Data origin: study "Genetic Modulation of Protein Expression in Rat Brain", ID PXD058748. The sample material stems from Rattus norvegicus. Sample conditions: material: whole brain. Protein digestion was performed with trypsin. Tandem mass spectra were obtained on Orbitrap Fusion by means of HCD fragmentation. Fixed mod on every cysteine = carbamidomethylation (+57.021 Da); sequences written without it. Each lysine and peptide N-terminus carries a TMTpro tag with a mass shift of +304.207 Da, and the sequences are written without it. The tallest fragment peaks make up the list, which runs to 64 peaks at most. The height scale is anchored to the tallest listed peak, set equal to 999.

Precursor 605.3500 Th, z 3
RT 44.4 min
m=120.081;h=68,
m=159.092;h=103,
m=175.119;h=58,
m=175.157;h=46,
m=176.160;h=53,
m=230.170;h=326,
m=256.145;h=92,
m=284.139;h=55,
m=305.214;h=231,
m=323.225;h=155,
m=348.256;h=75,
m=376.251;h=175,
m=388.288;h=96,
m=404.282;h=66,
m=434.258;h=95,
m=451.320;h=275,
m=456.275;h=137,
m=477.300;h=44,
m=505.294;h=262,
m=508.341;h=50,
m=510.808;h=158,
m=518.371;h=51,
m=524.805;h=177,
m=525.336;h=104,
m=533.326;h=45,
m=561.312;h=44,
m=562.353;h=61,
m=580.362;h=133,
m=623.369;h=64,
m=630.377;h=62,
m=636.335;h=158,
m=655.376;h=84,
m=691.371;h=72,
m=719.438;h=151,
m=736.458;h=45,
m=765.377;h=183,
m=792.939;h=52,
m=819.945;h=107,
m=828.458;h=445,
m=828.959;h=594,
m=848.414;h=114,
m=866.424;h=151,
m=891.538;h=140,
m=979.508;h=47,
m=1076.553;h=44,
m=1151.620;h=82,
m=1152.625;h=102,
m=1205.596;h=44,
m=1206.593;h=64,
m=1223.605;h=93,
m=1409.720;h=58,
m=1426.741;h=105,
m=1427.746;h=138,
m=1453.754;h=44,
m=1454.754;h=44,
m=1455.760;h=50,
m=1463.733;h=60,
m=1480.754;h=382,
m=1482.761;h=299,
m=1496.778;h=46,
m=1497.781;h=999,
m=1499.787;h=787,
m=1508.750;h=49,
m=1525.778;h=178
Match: AEMETLVREK
Reliability: 99%
Not ruled out: -
Modifications: only the fixed ones; Formula: C66[13C]14H138N16[15N]4O24S; Cleavages seen: 9 of 9; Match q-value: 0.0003; Protein's organism: Rattus norvegicus; Measured neutral mass: 1813.028 Da
Ions assigned:
m=120.081;h=68 = none,
m=159.092;h=103 = none,
m=175.119;h=58 = none,
m=175.157;h=46 = none,
m=176.160;h=53 = none,
m=230.170;h=326 = none,
m=256.145;h=92 = none,
m=284.139;h=55 = none,
m=305.214;h=231 = tag ion,
m=323.225;h=155 = none,
m=348.256;h=75 = a1,
m=376.251;h=175 = b1,
m=388.288;h=96 = none,
m=404.282;h=66 = none,
m=434.258;h=95 = none,
m=451.320;h=275 = y1,
m=456.275;h=137 = none,
m=477.300;h=44 = a2,
m=505.294;h=262 = b2,
m=508.341;h=50 = none,
m=510.808;h=158 = none,
m=518.371;h=51 = none,
m=524.805;h=177 = none,
m=525.336;h=104 = y6++,
m=533.326;h=45 = none,
m=561.312;h=44 = none,
m=562.353;h=61 = y2-H2O,
m=580.362;h=133 = y2,
m=623.369;h=64 = none,
m=630.377;h=62 = none,
m=636.335;h=158 = b3,
m=655.376;h=84 = y8++,
m=691.371;h=72 = none,
m=719.438;h=151 = y3-NH3,
m=736.458;h=45 = y3,
m=765.377;h=183 = b4,
m=792.939;h=52 = none,
m=819.945;h=107 = none,
m=828.458;h=445 = none,
m=828.959;h=594 = none,
m=848.414;h=114 = b5-H2O,
m=866.424;h=151 = b5,
m=891.538;h=140 = none,
m=979.508;h=47 = b6,
m=1076.553;h=44 = none,
m=1151.620;h=82 = none,
m=1152.625;h=102 = none,
m=1205.596;h=44 = none,
m=1206.593;h=64 = none,
m=1223.605;h=93 = none,
m=1409.720;h=58 = none,
m=1426.741;h=105 = none,
m=1427.746;h=138 = none,
m=1453.754;h=44 = none,
m=1454.754;h=44 = none,
m=1455.760;h=50 = none,
m=1463.733;h=60 = none,
m=1480.754;h=382 = none,
m=1482.761;h=299 = none,
m=1496.778;h=46 = none,
m=1497.781;h=999 = none,
m=1499.787;h=787 = none,
m=1508.750;h=49 = none,
m=1525.778;h=178 = none